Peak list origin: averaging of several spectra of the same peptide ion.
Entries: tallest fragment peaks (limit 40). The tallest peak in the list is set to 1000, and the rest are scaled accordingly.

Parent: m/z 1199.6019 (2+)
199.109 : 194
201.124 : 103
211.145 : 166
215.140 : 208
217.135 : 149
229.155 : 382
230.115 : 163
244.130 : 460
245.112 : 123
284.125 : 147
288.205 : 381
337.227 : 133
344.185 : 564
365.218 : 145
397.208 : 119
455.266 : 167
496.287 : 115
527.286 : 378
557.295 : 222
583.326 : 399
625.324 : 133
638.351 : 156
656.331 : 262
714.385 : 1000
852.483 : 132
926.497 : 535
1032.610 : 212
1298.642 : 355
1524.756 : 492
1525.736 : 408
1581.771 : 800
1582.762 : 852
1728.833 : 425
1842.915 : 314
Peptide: GIADTVLFGPEPEFFLFDDIR (90%)
PTMs: none | Molecular formula: C114H164N24O33 | Intensity explained: 38% | Cleavages seen: 6 of 20 | Protein match: Glutamine synthetase (glnA, P0A9C5) | Protein positions: 120-140 | Order not fixed by the main ion series: G1-V6, P10-E11, P12-D19, I20-R21
Labelled peaks:
| m/z | ion |
|---|---|
| 284.125 | int(GPE) |
| 288.205 | y2 |
| 557.295 | b6 |
| 1298.642 | y10 |
| 1524.756 | y12 |
| 1525.736 | y12 iso1 |
| 1581.771 | y13 |
| 1582.762 | y13 iso1 |
| 1728.833 | y14 |

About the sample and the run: Sample from Escherichia coli. Spectra were acquired by HCD fragmentation.